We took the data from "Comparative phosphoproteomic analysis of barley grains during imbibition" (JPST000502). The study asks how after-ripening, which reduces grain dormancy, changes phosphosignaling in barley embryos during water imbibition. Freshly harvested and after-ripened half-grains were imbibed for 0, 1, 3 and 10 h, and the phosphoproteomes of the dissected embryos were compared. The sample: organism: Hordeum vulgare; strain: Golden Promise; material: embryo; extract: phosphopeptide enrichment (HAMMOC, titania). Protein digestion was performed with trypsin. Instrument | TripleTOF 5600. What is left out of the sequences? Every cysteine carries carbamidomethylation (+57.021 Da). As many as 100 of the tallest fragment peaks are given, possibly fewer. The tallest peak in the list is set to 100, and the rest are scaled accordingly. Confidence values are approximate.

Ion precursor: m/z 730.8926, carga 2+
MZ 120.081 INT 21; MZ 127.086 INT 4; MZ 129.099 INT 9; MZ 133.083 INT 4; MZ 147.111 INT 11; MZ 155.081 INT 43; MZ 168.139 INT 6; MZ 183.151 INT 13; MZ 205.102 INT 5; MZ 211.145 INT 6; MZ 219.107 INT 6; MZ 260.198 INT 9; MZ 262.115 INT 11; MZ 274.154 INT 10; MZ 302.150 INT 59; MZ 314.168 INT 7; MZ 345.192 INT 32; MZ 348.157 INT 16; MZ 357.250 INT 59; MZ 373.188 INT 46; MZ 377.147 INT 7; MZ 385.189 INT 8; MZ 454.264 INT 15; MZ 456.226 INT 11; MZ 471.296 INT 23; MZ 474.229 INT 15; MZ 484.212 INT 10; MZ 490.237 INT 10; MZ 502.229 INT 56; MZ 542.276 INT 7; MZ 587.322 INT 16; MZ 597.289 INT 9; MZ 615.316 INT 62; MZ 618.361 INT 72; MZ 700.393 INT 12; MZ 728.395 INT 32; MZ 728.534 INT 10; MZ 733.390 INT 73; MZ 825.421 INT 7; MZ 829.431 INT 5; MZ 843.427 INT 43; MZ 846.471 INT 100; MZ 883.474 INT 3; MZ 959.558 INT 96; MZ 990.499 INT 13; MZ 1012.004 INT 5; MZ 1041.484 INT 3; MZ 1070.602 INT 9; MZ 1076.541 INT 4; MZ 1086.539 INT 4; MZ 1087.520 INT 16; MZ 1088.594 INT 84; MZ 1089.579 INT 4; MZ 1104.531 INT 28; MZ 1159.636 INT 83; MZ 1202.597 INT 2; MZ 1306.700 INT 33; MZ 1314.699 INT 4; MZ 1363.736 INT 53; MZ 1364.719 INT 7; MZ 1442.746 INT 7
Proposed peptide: PGFAELIDFNPIK
Match probability: 99%
Molecular formula: C70H105N15O19 | Calculated mass: 1459.7711 Da | Error: -0.3 ppm | Intensity explained: 89% | Order not fixed by the main ion series: none
Peak identities: 147.111 = y1+, 260.198 = y2+, 357.250 = y3+, 471.296 = y4+, 618.361 = y5+, 733.390 = y6+, 846.471 = y7+, 959.558 = y8+, 1088.594 = y9+, 1159.636 = y10+, 1306.700 = y11+, 1363.736 = y12+, 155.081 = b2+, 302.150 = b3+, 373.188 = b4+, 502.229 = b5+, 615.316 = b6+, 728.395 = b7+, 843.427 = b8+, 990.499 = b9+, 1104.531 = b10+, 454.264 = y4-NH3+, 829.431 = y7-NH3+, 1070.602 = y9-H2O+, 484.212 = b5-H2O+, 825.421 = b8-H2O+, 1086.539 = b10-H2O+, 1087.520 = b10-NH3+, 127.086 = a2+, 274.154 = a3+, 345.192 = a4+, 587.322 = a6+, 1076.541 = a10+, 183.151 = internal PI-CO, 211.145 = internal PI, 314.168 = internal AEL, 348.157 = internal FAE, 377.147 = internal DFN, 120.081 = F immonium